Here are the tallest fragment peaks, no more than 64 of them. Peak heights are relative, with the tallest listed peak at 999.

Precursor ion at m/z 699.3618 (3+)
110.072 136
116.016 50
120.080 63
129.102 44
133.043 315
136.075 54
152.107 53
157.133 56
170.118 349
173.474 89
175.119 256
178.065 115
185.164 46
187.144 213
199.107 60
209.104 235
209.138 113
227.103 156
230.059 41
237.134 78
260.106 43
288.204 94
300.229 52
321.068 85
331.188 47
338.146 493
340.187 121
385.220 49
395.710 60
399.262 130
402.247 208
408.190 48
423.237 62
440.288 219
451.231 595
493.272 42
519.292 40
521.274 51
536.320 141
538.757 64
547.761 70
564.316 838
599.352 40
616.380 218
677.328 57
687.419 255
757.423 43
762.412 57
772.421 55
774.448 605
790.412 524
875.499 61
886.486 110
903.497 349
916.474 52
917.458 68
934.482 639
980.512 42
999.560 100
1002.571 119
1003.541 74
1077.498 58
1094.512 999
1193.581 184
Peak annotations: 1094.512 is y8, 564.316 is b5, 934.482 is y7, 774.448 is y6, 451.231 is b4, 790.412 is b7, 338.146 is b3, 903.497 is b8, 133.043 is Imm-C(cam), 175.119 is y1, 687.419 is y5, 209.104 is b2, 616.380 is y4, 402.247 is y3, 1193.581 is y9, 227.103 is int(PE), 536.320 is a5, 110.072 is Imm-H, 340.187 is int(LPE), 1002.571 is b9, 288.204 is y2, 321.068 is int(C(cam)C(cam)), 547.761 is y8(2+), 917.458 is y7-17, 538.757 is y8-18(2+), 423.237 is a4, 875.499 is a8, 199.107 is int(PE-28), 395.710 is b7(2+), 762.412 is a7, 916.474 is y7-18, 385.220 is y3-17, 331.188 is b6(2+), 260.106 is int(VC(cam)), 757.423 is y6-17, 599.352 is y4-17
Possible identities:
  AHEILPELVC(cam)C(cam)SAK(hib)NLR 90%
PTMs: carbamidomethylation on C10, carbamidomethylation on C11 and hydroxyisobutyrylation on K14; Monoisotopic mass: 2095.0554 Da; Precursor error: +3.9 ppm; Matched intensity: 77%; Bonds covered: 15 of 16; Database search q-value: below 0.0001; Precursor neutral mass: 2095.064 Da

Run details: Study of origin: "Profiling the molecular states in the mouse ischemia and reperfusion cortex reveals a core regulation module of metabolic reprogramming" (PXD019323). Organism(s): Mus musculus. enzyme=trypsin. The measurements used Q Exactive Plus as the mass spectrometer and HCD for fragmentation.